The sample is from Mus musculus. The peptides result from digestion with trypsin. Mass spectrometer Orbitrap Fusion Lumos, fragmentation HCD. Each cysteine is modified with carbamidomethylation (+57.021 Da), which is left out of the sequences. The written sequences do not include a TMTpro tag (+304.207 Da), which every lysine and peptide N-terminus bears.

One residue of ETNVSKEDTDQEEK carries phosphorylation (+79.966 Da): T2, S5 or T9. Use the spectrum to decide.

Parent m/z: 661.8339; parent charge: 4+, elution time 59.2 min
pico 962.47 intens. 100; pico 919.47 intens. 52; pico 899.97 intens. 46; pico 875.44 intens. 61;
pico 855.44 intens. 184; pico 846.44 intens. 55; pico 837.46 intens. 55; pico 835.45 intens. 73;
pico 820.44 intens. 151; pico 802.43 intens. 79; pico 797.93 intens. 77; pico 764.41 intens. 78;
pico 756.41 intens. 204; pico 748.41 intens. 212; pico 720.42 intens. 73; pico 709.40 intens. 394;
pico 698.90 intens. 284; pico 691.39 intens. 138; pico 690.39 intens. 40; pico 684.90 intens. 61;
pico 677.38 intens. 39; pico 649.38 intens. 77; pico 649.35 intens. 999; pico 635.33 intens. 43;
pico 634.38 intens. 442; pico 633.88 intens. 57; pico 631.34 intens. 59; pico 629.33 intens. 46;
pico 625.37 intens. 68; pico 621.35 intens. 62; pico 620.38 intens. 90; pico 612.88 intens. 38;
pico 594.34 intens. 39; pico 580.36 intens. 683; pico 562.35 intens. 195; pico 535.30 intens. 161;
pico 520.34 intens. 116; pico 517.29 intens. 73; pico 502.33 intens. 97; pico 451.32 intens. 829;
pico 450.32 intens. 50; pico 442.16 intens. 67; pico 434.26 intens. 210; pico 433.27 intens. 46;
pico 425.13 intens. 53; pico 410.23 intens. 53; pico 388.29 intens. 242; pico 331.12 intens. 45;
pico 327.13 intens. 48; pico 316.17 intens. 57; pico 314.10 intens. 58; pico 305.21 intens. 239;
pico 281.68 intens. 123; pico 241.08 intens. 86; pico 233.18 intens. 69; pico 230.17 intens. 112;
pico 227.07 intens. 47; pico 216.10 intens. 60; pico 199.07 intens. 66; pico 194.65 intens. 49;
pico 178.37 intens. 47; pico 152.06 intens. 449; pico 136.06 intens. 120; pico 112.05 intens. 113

On the basis of b6 2+ at 634.38, b7 2+ at 698.90 and b8 2+ at 756.41, the site that fits is T9, not S5. The modification must be on T9, not on T2, to fit b6 2+ at 634.38, b3 at 649.35 and b7 2+ at 698.90. ETNVSKEDT(+79.97)DQEEK, with T9 as the site.

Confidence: very strong
Assignments: 216.10 = internal-TN | 281.68 = y2-H2O 2+ | 305.21 = cleaved tag | 410.23 = y4-H2O 2+ | 434.26 = b1 | 451.32 = y1 | 502.33 = internal-SK-H2O | 517.29 = b2-H2O | 520.34 = internal-SK | 535.30 = b2 | 562.35 = y2-H2O | 580.36 = y2 | 621.35 = a3 | 625.37 = b6-H2O 2+ | 631.34 = b3-H2O | 634.38 = b6 2+ | 649.35 = b3 | 649.38 = internal-SKE | 677.38 = internal-KED | 690.39 = b7-NH3 2+ | 691.39 = y3-H2O | 698.90 = b7 2+ | 709.40 = y3 | 720.42 = a4 | 748.41 = b4 | 756.41 = b8 2+ | 764.41 = internal-SKED | 797.93 = b9-H3PO4 2+ | 820.44 = y4-NH3 | 835.45 = b5 | 837.46 = y4 | 855.44 = b10-H3PO4 2+ | 899.97 = y10-H3PO4 2+ | 919.47 = b11-H3PO4 2+